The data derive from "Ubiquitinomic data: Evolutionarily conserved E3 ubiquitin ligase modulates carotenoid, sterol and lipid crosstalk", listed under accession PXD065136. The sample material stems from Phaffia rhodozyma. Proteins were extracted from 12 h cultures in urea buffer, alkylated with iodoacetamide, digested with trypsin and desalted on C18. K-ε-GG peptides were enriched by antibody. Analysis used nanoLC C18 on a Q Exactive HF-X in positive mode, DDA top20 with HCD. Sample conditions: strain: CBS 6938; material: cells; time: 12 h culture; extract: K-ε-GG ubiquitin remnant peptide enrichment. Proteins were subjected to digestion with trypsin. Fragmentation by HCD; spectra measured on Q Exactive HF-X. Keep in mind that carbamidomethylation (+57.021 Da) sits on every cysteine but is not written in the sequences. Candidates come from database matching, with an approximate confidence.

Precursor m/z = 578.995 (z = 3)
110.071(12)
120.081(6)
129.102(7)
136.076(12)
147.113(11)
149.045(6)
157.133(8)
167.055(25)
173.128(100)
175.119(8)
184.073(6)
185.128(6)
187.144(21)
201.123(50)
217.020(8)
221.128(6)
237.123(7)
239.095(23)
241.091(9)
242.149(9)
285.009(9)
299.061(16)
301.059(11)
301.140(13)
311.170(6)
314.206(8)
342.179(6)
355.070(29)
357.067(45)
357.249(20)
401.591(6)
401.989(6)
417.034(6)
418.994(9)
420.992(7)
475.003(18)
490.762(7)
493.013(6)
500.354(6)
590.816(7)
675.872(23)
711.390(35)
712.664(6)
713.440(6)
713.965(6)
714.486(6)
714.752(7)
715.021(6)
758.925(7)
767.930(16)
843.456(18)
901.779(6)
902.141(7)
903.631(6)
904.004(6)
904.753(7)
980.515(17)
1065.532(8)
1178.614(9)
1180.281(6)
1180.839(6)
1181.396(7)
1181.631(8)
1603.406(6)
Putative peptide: SLLAGLSLHTEQQPLK (confidence 0.99)
Theoretical neutral mass: 1733.9676 Da
Share of listed intensity explained: 44%
Cleavages seen: 8 of 15
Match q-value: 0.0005
Source protein: Small ribosomal subunit protein mS29 (A0A0F7SUV8)
Residues: 393-408
Species: Phaffia rhodozyma
Fragment assignments: 147.113 is y1 | 357.249 is y3 | 843.456 is y7 | 980.515 is y8 | 490.762 is y8++ | 590.816 is y10++ | 675.872 is y12++ | 711.390 is y13++ | 767.930 is y14++ | 201.123 is b2 | 314.206 is b3 | 129.102 is y1-H2O | 758.925 is y14-H2O++ | 173.128 is a2 | 157.133 is int(LA-CO) | 185.128 is int(LA) | 242.149 is int(LAG) | 110.071 is immonium H